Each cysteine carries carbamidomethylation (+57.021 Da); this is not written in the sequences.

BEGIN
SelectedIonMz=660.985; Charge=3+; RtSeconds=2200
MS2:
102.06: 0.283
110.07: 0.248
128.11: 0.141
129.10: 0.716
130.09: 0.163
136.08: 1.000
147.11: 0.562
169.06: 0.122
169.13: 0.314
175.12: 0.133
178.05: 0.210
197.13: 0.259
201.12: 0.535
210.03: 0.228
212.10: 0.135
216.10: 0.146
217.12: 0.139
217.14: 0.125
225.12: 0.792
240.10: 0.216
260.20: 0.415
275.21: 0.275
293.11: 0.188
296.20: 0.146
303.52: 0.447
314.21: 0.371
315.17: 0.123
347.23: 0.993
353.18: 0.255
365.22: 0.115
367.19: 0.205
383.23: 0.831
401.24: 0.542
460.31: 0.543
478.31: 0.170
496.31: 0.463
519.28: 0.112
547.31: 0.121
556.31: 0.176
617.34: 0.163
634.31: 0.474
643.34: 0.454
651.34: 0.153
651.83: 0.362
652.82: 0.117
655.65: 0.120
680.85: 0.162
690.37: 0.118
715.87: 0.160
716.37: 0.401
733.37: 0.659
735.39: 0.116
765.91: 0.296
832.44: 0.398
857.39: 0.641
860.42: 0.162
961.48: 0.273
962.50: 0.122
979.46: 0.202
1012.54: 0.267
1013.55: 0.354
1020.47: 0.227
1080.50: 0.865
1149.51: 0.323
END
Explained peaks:
147.11	y1
275.21	y2
519.28	y4
634.31	y5
733.37	y6
367.19	y6++
832.44	y7
961.48	y8
556.31	b5
857.39	b8
1020.47	b9
1149.51	b10
129.10	y1-H2O
130.09	y1-NH3
860.42	y15-H2O++
102.06	imm. E
136.08	imm. Y
First choice: KDNVVDADYEVVDEDKK
Confidence: very strong, 99%
Monoisotopic mass: 1979.9324 Da; Matched intensity: 32%; Cleavages seen: 9 of 16; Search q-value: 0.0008; Protein match: Chaperone protein DnaK (dnaK, A0ABT6TL40)

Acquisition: The sample originates from Cohnella sp. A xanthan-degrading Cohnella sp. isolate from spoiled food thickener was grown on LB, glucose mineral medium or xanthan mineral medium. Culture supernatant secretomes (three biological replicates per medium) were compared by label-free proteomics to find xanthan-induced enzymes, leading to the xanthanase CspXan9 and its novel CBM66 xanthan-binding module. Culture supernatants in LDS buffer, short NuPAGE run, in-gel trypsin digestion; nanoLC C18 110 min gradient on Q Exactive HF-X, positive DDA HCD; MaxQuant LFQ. The sample: strain: 56 VKM B-36720; genome: JAZDQE000000000; material: culture supernatant (secretome); extract: in-gel tryptic digest. The protease used was trypsin. Ions fragmented via HCD.